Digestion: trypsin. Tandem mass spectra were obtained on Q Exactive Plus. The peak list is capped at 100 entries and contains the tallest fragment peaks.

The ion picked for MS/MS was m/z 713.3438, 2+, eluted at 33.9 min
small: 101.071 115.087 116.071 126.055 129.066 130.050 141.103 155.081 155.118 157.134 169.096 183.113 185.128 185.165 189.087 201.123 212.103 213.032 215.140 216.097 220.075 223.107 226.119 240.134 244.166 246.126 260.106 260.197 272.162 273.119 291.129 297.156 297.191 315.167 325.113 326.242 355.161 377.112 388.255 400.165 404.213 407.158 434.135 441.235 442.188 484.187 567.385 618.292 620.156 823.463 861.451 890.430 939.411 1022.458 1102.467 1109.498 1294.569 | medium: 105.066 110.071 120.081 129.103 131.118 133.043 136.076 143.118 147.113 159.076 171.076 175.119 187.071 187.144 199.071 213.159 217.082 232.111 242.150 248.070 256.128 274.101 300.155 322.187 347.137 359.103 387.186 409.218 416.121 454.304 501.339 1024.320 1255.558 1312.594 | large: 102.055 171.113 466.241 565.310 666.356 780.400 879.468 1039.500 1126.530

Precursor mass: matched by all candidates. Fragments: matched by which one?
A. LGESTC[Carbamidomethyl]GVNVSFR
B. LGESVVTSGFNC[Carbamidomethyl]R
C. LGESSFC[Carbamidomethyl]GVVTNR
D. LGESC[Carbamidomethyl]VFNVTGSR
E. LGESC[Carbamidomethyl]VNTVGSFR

Answer: E, LGESC[Carbamidomethyl]VNTVGSFR. Matched b and y fragment ions: 10 for A, 8 for B, 8 for C, 10 for D and 14 for E.

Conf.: 99%
Fragment annotation:
175.119,y1
322.187,y2
409.218,y3
466.241,y4
565.310,y5
666.356,y6
780.400,y7
879.468,y8
1039.500,y9
1126.530,y10
1312.594,y12
171.113,b2
300.155,b3
387.186,b4
861.451,y8-H2O
1109.498,y10-NH3
143.118,a2
272.162,a3
159.076,GE-CO internal
183.113,TV-H2O internal
187.071,GE internal
189.087,ES-CO internal
199.071,ES-H2O internal
201.123,TV internal
216.097,NT internal
217.082,ES internal
220.075,SC[Carbamidomethyl]-CO internal
232.111,C[Carbamidomethyl]V-CO internal
248.070,SC[Carbamidomethyl] internal
260.106,C[Carbamidomethyl]V internal
274.101,GES internal
297.156,VNT-H2O internal
315.167,VNT internal
347.137,SC[Carbamidomethyl]V internal
359.103,ESC[Carbamidomethyl]-H2O internal
377.112,ESC[Carbamidomethyl] internal
434.135,GESC[Carbamidomethyl] internal
102.055,imm E
120.081,imm F
133.043,imm C(cam)